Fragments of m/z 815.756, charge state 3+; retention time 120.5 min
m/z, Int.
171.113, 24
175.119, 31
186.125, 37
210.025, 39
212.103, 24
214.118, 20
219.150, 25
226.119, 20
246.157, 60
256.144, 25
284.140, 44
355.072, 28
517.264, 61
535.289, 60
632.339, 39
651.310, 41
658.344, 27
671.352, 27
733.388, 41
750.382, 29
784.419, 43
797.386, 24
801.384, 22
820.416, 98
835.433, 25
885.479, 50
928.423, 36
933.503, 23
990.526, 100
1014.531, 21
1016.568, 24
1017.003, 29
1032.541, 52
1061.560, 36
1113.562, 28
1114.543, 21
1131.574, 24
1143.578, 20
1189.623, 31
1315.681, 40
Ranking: {"LKDC[Carbamidomethyl]LLAAEELGAAGLSTTVADAR": 0.99}
Modified residues: carbamidomethylation on C4
Elemental formula: C103H177N29O37S
Cleavages seen: 12 of 23
Residues whose order the peaks leave open: L1-A8, G12-A13, T19-D22
Peak annotations: y1+ at 175.119, y2+ at 246.157, y6+ at 632.339, y7+ at 733.388, y8+ at 820.416, y9+ at 933.503, y10+ at 990.526, y11+ at 1061.560, y13+ at 1189.623, b8+ at 885.479, b9+ at 1014.531, b10+ at 1143.578

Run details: Peptides were produced with trypsin as the protease. Tandem mass spectra were obtained on Q Exactive.